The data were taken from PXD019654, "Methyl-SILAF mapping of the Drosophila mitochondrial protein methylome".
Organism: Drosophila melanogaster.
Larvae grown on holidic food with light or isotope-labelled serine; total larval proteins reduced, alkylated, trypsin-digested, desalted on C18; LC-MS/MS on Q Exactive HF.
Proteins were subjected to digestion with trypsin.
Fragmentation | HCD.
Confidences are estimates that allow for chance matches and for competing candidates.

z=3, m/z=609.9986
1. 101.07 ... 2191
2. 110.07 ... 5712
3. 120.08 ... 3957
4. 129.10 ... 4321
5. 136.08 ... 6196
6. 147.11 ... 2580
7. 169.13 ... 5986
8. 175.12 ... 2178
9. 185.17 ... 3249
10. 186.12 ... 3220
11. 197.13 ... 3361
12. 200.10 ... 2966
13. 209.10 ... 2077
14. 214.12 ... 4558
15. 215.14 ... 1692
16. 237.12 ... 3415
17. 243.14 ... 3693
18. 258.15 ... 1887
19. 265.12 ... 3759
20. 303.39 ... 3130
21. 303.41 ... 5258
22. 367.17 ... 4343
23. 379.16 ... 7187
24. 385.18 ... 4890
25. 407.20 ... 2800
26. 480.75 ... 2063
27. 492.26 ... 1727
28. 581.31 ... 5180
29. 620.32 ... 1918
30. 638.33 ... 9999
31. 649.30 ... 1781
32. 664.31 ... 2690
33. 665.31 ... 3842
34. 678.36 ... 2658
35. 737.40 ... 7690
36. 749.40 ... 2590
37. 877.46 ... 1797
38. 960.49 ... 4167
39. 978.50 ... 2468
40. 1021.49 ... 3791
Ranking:
1) IGHQLEAQTLVGPVHTQ (confidence 99%)
Elemental formula: C80H130N24O25 | Calculated monoisotopic mass: 1826.9639 Da | Precursor mass error: +5.5 ppm | Intensity explained: 39% | Bonds covered: 8 of 16 | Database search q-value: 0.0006 | From protein: aldehyde dehydrogenase (NAD(+)) (Aldh7A1, Q8SXQ1) | Position in protein: 358-374 | Protein's organism: Drosophila melanogaster | Cleavage: one end was not made by the enzyme
Peaks accounted for: 385.18: y3; 581.31: y5; 638.33: y6; 737.40: y7; 678.36: b6; 749.40: b7; 877.46: b8; 978.50: b9; 367.17: y3-H2O; 620.32: y6-H2O; 960.49: b9-H2O; 480.75: b9-H2O^2; 101.07: imm. Q; 110.07: imm. H